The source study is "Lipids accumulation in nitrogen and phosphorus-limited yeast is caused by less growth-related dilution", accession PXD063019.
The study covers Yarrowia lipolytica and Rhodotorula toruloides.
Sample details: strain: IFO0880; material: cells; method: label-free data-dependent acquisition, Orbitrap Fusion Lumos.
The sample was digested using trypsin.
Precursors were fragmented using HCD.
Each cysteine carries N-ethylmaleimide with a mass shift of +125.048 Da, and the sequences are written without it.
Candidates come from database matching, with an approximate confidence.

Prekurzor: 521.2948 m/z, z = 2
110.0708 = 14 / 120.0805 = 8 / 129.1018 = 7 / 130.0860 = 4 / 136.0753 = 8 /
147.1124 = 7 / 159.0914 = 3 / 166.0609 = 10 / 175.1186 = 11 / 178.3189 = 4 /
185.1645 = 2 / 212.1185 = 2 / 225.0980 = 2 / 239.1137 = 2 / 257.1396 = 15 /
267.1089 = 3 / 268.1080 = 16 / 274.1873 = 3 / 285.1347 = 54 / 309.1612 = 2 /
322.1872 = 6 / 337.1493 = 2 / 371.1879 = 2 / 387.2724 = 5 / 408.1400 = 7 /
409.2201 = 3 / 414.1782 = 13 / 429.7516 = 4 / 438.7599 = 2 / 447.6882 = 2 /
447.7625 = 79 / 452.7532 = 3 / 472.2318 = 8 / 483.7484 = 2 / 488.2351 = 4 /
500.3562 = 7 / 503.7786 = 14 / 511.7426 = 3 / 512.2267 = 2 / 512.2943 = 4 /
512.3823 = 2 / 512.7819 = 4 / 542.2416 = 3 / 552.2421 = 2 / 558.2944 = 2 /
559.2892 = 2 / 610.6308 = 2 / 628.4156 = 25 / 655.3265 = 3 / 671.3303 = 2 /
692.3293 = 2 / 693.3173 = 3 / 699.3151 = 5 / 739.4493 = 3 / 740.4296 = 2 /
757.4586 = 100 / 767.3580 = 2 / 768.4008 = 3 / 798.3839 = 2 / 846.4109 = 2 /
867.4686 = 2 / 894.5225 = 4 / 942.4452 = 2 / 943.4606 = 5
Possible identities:
1. FHEQLLVR (0.99)
Mods: none
Molecular formula: C48H76N14O12
Backbone bonds with an ion: 7 of 7
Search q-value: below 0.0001
Order not shown by the fragments: none
Annotated peaks: 757.4586 [y(6)] | 447.7625 [y(7)²⁺] | 285.1347 [b(2)] | 628.4156 [y(5)] | 257.1396 [a(2)] | 110.0708 [immonium H] | 414.1782 [b(3)] | 175.1186 [y(1)] | 120.0805 [immonium F] | 500.3562 [y(4)] | 387.2724 [y(3)] | 512.2943 [p-H2O²⁺] | 512.7819 [p-NH3²⁺] | 894.5225 [y(7)] | 542.2416 [b(4)] | 655.3265 [b(5)] | 768.4008 [b(6)] | 739.4493 [y(6)-H2O] | 274.1873 [y(2)] | 267.1089 [int(HE)] | 239.1137 [int(HE-CO)] | 867.4686 [b(7)] | 740.4296 [y(6)-NH3] | 438.7599 [y(7)-H2O²⁺]